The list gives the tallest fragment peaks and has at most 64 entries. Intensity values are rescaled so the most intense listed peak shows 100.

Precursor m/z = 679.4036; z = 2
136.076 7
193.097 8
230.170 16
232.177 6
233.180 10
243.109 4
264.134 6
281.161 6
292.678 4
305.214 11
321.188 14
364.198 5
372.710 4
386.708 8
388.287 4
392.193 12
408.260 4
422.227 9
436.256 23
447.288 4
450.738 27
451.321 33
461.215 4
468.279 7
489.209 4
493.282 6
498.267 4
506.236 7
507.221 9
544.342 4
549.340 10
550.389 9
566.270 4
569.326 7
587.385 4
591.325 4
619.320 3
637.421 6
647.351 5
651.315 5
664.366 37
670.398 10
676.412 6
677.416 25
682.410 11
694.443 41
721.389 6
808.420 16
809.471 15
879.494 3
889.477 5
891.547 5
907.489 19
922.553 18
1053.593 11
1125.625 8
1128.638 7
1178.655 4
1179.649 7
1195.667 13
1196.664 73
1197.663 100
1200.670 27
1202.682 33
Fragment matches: whole tag 305.214; a1 408.260; b1 436.256; y1 451.321; b2 549.340; y2 550.389; y3 637.421; b3 664.366; parent-18^2+ 670.398; y4-17 677.416; y4 694.443; b4 721.389; b5 808.420; y5 809.471; a6 879.494; b6-18 889.477; b6 907.489; y6 922.553
Best candidate: (+304.21)-MLDGSVK(+304.21)
Probability: 99%
Modifications: a TMTpro tag on the N-terminus and a TMTpro tag on K7
Monoisotopic mass: 1356.7932 Da
Precursor error: -0.4 ppm
Explained intensity: 35%
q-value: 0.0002
Protein: Talin-2 (Tln2, Q71LX4)
Residues: 94-100
Precursor neutral mass: 1356.793 Da
Order not shown by the fragments: none

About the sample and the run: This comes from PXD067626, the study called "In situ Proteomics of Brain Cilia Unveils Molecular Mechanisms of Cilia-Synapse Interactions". Organism: Mus musculus. Conditions of this sample: extract: streptavidin-enriched biotinylated proteins; fraction: fraction 6. Digestion enzyme: trypsin. How were the ions fragmented? By HCD.